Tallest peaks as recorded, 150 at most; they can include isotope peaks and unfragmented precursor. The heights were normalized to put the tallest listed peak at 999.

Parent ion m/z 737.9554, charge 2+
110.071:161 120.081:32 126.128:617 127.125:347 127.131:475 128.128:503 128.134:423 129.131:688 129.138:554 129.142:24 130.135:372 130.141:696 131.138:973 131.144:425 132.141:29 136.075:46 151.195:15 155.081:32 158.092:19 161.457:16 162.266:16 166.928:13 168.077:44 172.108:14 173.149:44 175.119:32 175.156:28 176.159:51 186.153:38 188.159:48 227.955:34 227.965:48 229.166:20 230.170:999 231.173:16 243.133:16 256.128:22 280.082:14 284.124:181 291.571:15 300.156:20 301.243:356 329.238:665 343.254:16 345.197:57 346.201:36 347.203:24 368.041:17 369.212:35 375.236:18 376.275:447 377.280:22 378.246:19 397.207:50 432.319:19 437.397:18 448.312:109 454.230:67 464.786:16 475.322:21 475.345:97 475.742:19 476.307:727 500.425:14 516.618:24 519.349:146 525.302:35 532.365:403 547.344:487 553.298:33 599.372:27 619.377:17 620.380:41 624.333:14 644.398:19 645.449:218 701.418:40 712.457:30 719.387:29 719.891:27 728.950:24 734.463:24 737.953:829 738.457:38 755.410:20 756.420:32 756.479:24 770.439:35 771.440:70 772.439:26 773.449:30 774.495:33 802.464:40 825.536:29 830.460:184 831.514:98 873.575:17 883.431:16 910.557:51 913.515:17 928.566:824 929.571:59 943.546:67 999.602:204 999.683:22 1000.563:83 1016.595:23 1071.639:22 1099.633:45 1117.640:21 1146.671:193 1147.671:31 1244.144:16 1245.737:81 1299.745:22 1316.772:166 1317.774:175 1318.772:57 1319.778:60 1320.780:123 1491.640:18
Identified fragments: 120.08 immonium F, 126.13 reporter ion, 127.13 reporter ion, 127.13 reporter ion, 128.13 reporter ion, 128.13 reporter ion, 129.13 reporter ion, 129.14 reporter ion, 129.14 reporter ion, 130.14 reporter ion, 130.14 reporter ion, 131.14 reporter ion, 131.14 reporter ion, 132.14 reporter ion+i, 155.08 internal-PG, 230.17 intact tag, 231.17 intact tag+i, 243.13 internal-EI, 284.12 internal-PGE, 300.16 internal-GEI, 301.24 a1, 329.24 b1, 376.28 y1, 377.28 y1+i, 397.21 internal-PGEI, 448.31 a2, 454.23 internal-PGEIG, 464.79 y7²⁺, 475.35 y2, 476.31 b2, 519.35 a3, 532.37 y3, 547.34 b3, 553.30 internal-PGEIGV, 644.40 b4, 645.45 y4, 701.42 b5, 728.95 p-H2O²⁺, 737.95 p²⁺, 738.46 p²⁺+i, 756.48 y5-H2O, 774.50 y5, 802.46 a6, 830.46 b6, 831.51 y6, 910.56 y7-H2O, 928.57 y7, 929.57 y7+i, 943.55 b7, 999.60 y8, 1000.56 b8, 1071.64 a9, 1099.63 b9, 1146.67 y9, 1147.67 y9+i
Best candidate: (tmt)-VFAPGEIGVK(tmt)
Confidence: confident, 99%
Modified residues: a TMT 6/10/11-plex tag on the N-terminus and a TMT 6/10/11-plex tag on K10; Elemental formula: C64[13C]8H117N13[15N]2O17; Theoretical neutral mass: 1473.8961 Da; Explained intensity: 86%; Cleavages seen: 9 of 9

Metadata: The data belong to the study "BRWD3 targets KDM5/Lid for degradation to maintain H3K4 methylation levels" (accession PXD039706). The sample under study is from Drosophila melanogaster. Experimental condition: material: embryos; time: 18-24 h after egg laying; extract: anti-HA immunoprecipitation; mixed conditions: BRWD3-HA IP and Oregon-R control IP, 3 replicates each. Proteins were subjected to digestion with trypsin. Acquisition: HCD on Orbitrap Fusion.